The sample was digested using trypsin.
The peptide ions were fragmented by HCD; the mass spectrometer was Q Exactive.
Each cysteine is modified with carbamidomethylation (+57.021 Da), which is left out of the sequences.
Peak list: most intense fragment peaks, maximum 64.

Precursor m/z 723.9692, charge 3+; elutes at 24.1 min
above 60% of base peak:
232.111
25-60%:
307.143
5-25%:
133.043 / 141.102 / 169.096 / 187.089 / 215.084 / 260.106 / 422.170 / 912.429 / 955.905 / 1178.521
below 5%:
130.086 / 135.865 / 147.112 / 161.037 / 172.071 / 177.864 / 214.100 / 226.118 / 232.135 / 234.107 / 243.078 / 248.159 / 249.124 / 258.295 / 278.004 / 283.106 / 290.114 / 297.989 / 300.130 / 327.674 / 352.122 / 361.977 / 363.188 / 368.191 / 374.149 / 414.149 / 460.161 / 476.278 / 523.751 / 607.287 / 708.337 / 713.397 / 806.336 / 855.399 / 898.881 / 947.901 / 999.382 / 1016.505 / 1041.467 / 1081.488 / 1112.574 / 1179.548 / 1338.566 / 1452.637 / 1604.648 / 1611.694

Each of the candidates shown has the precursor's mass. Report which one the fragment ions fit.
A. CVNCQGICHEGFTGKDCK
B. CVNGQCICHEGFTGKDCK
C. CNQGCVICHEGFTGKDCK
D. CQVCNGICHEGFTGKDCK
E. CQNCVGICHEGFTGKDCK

Answer: B
Matching b and y ions: 14 for A, 16 for B, 11 for C, 10 for D and 10 for E.

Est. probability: 0.99
What each peak is: 232.11 [a2+], 307.14 [y2+], 133.04 [a1+], 260.11 [b2+], 912.43 [y8+], 422.17 [y3+], 955.91 [y16++], 1178.52 [y10+], 708.34 [y6+], 1041.47 [y9+], 374.15 [b3+], 300.13 [int. NGQ], 1338.57 [y11+], 607.29 [y5+], 855.40 [y7+], 130.09 [y1-NH3+], 806.34 [y13++], 249.12 [int. FT], 898.88 [y15++], 1611.69 [y13+], 414.15 [b4-NH3+], 460.16 [int. NGQC], 147.11 [y1+], 290.11 [y2-NH3+], 172.07 [int. NG]